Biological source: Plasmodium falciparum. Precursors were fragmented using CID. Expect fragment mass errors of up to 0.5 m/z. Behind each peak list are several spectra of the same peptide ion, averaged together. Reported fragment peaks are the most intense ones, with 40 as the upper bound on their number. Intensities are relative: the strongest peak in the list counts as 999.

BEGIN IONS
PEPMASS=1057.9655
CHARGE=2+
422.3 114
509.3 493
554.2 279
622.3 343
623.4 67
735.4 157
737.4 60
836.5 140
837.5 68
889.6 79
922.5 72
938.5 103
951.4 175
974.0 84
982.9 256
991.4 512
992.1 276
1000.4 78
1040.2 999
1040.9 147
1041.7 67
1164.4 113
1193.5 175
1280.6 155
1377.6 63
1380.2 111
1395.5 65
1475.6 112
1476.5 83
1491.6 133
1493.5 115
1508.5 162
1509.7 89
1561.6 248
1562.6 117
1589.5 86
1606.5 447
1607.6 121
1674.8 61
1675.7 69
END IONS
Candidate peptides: {"Q[-17.0265]QSNIS[+79.9663]NSNQDTLLSTSSK": 0.95}
Calculated monoisotopic mass: 2113.9165 Da
Explained intensity: 60%
Peaks accounted for: 509.3: y5 | 1606.5: b14 | 622.3: y6 | 554.2: b5 | 1561.6: y14 | 951.4: y9 | 1193.5: y11 | 1508.5: b14-98 | 735.4: y7 | 1280.6: y12 | 836.5: y8 | 1607.6: b14 M+1 | 1562.6: y14 M+1 | 1493.5: b13 | 422.3: y4 | 1164.4: b10 | 1475.6: b13-18 | 938.5: b9-98 or y17^2 | 1509.7: b14-98 M+1 | 1589.5: b14-17 | 889.6: y17-98^2 | 922.5: b8 | 1675.7: b15-18 | 837.5: y8 M+1 | 1395.5: b13-98 | 1377.6: y13-17 | 1674.8: y15 | 737.4: b7-98